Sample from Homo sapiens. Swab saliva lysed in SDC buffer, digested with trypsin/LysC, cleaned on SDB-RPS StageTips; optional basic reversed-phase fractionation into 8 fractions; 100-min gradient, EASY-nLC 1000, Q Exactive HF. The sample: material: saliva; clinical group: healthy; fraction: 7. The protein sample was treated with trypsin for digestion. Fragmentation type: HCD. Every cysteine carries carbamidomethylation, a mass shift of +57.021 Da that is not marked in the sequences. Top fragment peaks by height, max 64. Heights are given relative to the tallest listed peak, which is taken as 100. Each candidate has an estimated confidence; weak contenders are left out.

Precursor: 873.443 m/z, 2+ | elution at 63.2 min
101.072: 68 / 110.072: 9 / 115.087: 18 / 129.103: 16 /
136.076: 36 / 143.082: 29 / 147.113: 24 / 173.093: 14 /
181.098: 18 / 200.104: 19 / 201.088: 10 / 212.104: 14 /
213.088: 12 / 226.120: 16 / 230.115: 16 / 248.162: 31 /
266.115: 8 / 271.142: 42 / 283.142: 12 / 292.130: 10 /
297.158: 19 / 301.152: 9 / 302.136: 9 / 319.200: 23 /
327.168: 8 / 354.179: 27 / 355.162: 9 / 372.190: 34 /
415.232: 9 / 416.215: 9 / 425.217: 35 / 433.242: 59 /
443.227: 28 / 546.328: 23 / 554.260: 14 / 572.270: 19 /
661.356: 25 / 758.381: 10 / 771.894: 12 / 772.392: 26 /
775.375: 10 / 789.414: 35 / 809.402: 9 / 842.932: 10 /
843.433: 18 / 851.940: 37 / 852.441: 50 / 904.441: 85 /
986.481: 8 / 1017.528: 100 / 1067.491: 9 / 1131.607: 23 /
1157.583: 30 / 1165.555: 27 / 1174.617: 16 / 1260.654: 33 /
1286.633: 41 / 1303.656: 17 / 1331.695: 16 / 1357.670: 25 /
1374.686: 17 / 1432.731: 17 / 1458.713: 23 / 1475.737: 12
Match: AAQTAER[+0.9840]LDQDINATK
Est. probability: 0.99
Next best: nothing close
Chemical formula: C71H120N22O29; Theoretical neutral mass: 1744.8592 Da; Protein match: Cdc42-interacting protein 4 (TRIP10, Q15642); Residues: 151-166; Neutral mass: 1744.871 Da; Order taken from the database: none
Ion assignments:
* 101.072 = immonium Q
* 115.087 = a2
* 129.103 = y1-H2O
* 143.082 = b2
* 147.113 = y1
* 173.093 = TA internal
* 200.104 = AQ internal
* 201.088 = AE internal
* 212.104 = QT-H2O internal
* 230.115 = QT internal
* 248.162 = y2
* 271.142 = b3
* 283.142 = AQT-H2O internal
* 301.152 = AQT internal
* 302.136 = TAE internal
* 319.200 = y3
* 354.179 = b4-H2O
* 355.162 = b4-NH3
* 372.190 = b4
* 415.232 = y4-H2O
* 416.215 = y4-NH3
* 425.217 = b5-H2O
* 433.242 = y4
* 443.227 = b5
* 546.328 = y5
* 554.260 = b6-H2O
* 572.270 = b6
* 661.356 = y6
* 772.392 = y7-NH3
* 789.414 = y7
* 904.441 = y8
* 1017.528 = y9
* 1157.583 = y10-NH3
* 1174.617 = y10
* 1286.633 = y11-NH3
* 1303.656 = y11
* 1357.670 = y12-NH3
* 1374.686 = y12
* 1458.713 = y13-NH3
* 1475.737 = y13